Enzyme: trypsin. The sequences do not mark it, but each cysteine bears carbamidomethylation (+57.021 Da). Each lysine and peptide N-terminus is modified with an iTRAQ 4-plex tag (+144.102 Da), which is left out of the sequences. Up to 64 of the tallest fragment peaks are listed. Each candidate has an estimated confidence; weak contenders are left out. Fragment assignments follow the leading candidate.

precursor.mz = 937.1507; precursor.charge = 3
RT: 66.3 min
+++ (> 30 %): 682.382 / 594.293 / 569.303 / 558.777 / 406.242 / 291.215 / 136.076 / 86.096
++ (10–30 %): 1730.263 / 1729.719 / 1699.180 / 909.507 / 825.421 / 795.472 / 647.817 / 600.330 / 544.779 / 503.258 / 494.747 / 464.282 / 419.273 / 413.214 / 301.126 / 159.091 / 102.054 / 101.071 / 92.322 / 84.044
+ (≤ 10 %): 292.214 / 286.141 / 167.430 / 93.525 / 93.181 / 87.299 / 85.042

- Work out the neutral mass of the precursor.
  It is 2808.430 Da, since (m/z − 1.00728) × 3 gives that value.

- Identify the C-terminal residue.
  Residue: lysine (K).

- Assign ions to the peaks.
  84.044: immonium E-H2O, 86.096: immonium L/I, 101.071: immonium Q, 102.054: immonium E, 136.076: immonium Y, 159.091: immonium W, 286.141: internal-VDA, 291.215: y1, 406.242: y2, 413.214: b6++, 494.747: b7++, 558.777: b8++, 569.303: y3, 594.293: b9++, 682.382: y4, 795.472: y5, 825.421: b6, 909.507: y6

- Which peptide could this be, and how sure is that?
  #1 VHTVEDYQAIVDAEWNILYDK, 99%

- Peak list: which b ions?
  b6, b7, b8 and b9.

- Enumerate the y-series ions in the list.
  y1, y2, y3, y4, y5 and y6.

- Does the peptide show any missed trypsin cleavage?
  None present.

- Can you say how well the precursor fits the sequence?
  The theoretical value, m/z 937.1477, yields a relative error of +3.2 ppm.